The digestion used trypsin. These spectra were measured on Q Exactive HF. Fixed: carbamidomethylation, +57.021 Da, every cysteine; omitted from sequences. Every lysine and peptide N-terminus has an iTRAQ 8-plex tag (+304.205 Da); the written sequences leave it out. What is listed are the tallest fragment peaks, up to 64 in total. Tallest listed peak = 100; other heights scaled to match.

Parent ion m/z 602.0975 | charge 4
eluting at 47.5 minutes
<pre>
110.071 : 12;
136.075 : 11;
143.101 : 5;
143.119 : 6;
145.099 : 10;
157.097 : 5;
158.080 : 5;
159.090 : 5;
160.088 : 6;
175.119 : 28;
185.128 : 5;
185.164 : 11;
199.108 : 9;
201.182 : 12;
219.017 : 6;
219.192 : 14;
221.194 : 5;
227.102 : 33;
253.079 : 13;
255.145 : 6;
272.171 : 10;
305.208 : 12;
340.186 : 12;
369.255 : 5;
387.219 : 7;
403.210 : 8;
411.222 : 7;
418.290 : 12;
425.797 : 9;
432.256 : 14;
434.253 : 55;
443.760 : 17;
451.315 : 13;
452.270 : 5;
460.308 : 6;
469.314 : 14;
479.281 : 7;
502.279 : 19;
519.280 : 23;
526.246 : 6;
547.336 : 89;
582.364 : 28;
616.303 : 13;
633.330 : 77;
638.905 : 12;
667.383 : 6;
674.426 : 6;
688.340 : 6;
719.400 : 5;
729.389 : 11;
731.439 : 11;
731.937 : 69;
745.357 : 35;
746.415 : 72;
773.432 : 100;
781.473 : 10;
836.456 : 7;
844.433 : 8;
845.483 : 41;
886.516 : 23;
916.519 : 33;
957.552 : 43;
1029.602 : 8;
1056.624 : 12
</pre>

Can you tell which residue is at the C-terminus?
R = arginine.

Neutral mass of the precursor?
2404.361 Da, which is the difference m/z − 1.00728 multiplied by 4.

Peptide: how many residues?
Residues: 17.

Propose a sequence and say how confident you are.
KLSPELADVVGADVMPR [high]

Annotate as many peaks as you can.
175.119 [y1], 255.145 [y2-17], 272.171 [y2], 340.186 [internal-PEL], 369.255 [b1^2], 403.210 [y3], 411.222 [internal-PELA], 425.797 [b2^2], 460.308 [b3-18^2], 469.314 [b3^2], 502.279 [y4], 526.246 [internal-PELAD], 582.364 [b5^2], 638.905 [b6^2], 674.426 [b7^2], 688.340 [y6], 731.937 [b8^2], 745.357 [y7], 781.473 [b9^2], 844.433 [y8], 886.516 [b12-17^2]

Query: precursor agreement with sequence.
From the calculated m/z, 602.0975, an error of 0.0 ppm follows.

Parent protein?
Activation factor subunit spp27 (C7M84_007448, A0A423TC50), residues 145 to 161.